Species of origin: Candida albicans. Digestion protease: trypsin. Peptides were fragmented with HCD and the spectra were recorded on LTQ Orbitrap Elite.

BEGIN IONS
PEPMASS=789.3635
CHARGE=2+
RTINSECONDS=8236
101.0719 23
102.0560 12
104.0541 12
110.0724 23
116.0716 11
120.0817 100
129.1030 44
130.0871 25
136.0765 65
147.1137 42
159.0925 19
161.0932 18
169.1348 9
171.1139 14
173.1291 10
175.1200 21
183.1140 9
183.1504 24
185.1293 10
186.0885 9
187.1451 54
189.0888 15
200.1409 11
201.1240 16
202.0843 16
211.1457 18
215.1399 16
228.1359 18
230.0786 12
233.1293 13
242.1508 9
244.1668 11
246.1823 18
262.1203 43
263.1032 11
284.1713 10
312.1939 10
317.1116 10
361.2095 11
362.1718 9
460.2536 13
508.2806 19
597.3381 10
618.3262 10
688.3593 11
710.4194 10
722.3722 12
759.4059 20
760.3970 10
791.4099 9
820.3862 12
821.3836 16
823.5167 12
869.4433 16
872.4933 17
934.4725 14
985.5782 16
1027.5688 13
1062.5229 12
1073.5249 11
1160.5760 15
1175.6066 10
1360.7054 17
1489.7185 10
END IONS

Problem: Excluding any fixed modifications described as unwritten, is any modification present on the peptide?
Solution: No, none to report.

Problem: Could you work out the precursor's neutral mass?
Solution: 1576.712 Da, where the mass equals 2 times (m/z − 1.00728).

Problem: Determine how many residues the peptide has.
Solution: 14 residues.

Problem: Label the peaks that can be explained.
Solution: immonium F = 120.0817, y1-H2O = 129.1030, y1 = 147.1137, y1-NH3 = 130.0871, y4 = 508.2806, a2 = 161.0932, y2 = 246.1823, y7 = 869.4433, b2 = 189.0888, y10 = 1160.5760, y6 = 722.3722, y3 = 361.2095, y9 = 1073.5249, internal SND = 317.1116, internal FDV = 362.1718

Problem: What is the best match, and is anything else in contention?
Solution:
#1 TSNDSGFFDVFDVK | near certain

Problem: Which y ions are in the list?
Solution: y1, y2, y3, y4, y6, y7, y9 and y10.